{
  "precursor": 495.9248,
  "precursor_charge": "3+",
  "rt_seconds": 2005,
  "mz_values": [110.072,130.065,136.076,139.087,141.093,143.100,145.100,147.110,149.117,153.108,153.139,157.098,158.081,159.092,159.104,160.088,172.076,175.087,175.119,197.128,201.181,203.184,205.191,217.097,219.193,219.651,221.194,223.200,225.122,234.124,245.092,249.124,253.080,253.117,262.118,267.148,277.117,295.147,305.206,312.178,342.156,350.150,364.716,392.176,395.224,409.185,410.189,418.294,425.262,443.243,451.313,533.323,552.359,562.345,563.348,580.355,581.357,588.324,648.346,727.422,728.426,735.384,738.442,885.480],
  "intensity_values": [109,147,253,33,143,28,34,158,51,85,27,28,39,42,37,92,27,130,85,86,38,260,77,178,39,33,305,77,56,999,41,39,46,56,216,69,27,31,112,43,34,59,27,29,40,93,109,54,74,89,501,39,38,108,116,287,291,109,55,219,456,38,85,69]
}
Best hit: (itraq8)-LDDSYYLHR
Estimated confidence: fairly high, 90%
Molecular formula: C60[13C]7H100N17[15N]O20
Precursor error: -2.7 ppm
Cleavages seen: 8 of 8
Species: Penaeus vannamei
Neutral mass: 1484.753 Da
Order taken from the database: none
Fragment annotation:
110.072: imm(H)
136.076: imm(Y)
175.119: y(1)
295.147: y(2)-NH3
312.178: y(2)
418.294: b(1)
425.262: y(3)
533.323: b(2)
588.324: y(4)
648.346: b(3)
735.384: b(4)

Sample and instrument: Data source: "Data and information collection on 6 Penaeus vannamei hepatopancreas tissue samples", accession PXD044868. Taxonomy: Penaeus vannamei. Conditions of this sample: material: hepatopancreas; treatment: white spot syndrome virus infection; time: 12 h post infection. Proteolytic enzyme: trypsin. MS instrument: Q Exactive HF.